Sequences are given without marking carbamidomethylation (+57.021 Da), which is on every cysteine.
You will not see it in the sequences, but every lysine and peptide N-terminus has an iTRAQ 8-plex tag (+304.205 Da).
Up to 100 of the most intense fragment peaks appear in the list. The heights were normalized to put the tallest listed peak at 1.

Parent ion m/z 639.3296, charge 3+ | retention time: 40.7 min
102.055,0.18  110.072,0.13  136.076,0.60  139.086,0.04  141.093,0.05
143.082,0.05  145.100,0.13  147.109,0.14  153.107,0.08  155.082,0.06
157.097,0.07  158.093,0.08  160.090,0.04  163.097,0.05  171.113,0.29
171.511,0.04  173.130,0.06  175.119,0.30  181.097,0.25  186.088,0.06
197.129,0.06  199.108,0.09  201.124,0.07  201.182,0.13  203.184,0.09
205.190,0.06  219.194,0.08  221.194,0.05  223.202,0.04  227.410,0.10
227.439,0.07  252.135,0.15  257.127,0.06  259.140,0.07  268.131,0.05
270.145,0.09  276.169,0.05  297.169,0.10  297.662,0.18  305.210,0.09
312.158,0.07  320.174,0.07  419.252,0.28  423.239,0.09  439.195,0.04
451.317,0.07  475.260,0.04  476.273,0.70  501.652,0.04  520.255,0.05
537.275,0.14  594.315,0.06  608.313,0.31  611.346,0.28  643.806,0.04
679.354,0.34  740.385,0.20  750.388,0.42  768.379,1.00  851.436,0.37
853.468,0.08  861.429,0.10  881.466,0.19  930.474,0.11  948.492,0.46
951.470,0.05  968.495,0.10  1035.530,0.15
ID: NGYELSPTAAANFTR (almost certain, 99%)
Formula: C77[13C]7H130N23[15N]O27
Theoretical neutral mass: 1914.9742 Da
Mass error: -3.8 ppm
Backbone bonds with an ion: 13 of 14
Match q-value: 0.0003
From protein: Proteasome subunit beta (PSMB2, A0A8C2PGZ4)
Observed mass: 1914.967 Da
What each peak is: b4 = 768.379, b2 = 476.273, Y immonium = 136.076, y9 = 948.492, y7 = 750.388, y8 = 851.436, y6 = 679.354, y5 = 608.313, y1 = 175.119, internal-PT-CO = 171.113, a3 = 611.346, b1 = 419.252, internal-PT-H2O = 181.097, a4 = 740.385, b5 = 881.466, E immonium = 102.055, internal-PTA-H2O = 252.135, y10 = 1035.530, y4 = 537.275, y9-H2O = 930.474, b6 = 968.495, internal-PT = 199.108, y3 = 423.239, tag ion = 305.210, internal-PTA = 270.145, a5 = 853.468, y1-NH3 = 158.093, y2-NH3 = 259.140, internal-LS = 201.124, internal-LS-CO = 173.130, internal-AN = 186.088, internal-AAN = 257.127, b6-NH3 = 951.470, y4-NH3 = 520.255, internal-AA = 143.082, y2 = 276.169

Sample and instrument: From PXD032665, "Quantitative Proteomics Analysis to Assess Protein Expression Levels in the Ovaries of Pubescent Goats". Species sampled: Capra hircus. Recorded for this sample: strain: Anhui white goat; material: ovary; itraq mix: prepubertal and pubertal ovaries. The digesting enzyme was trypsin. Instrument of acquisition: Q Exactive HF.